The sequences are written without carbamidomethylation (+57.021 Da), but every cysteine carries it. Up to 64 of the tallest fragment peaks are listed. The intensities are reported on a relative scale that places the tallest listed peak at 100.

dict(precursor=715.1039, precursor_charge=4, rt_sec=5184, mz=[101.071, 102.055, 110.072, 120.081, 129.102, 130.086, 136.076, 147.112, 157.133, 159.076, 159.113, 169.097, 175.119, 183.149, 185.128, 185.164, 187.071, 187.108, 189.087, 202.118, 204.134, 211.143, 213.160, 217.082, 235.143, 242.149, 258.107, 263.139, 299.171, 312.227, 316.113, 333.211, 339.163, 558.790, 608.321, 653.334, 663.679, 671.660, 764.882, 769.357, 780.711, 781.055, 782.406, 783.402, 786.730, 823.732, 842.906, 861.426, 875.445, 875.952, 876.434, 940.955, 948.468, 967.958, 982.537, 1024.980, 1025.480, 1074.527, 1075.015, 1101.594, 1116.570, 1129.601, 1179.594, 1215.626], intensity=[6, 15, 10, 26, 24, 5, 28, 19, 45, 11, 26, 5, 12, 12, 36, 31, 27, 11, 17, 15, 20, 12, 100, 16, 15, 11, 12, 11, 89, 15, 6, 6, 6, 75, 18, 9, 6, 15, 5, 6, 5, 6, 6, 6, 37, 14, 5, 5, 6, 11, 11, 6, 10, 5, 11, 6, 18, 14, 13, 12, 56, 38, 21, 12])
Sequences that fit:
1. LAGEEPLVNFHLGLKEENCTTGDSVK | 90%
Molecular formula: C123H197N33O43S
Calculated mass: 2856.3964 Da
Precursor error: -3.5 ppm
Matched intensity: 26%
Identified fragments:
| m/z | ion |
|---|---|
| 157.133 | a2 |
| 786.730 | y21(3+) |
| 185.128 | b2 |
| 120.081 | immonium F |
| 129.102 | y1-H2O |
| 1179.594 | y21(2+) |
| 147.112 | y1 |
| 102.055 | immonium E |
| 1074.527 | y19(2+) |
| 258.107 | internal AGE |
| 242.149 | b3 |
| 110.072 | immonium H |
| 333.211 | y3 |
| 316.113 | internal GEE |
| 1024.980 | y18(2+) |
| 769.357 | y14(2+) |
| 130.086 | y1-NH3 |
| 967.958 | y17(2+) |

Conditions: The sample is from Mus musculus. Sample conditions: strain: E14 embryonic stem cells; material: nuclear extract; genotype: endogenous N-terminal FLAG-HA-tagged Kat6b; treatment: FLAG affinity purification, bait KAT6B; extract: anti-FLAG pull-down eluate, in-gel trypsin digest. enzyme=trypsin. Note that the data were acquired on Orbitrap Fusion Lumos with HCD fragmentation.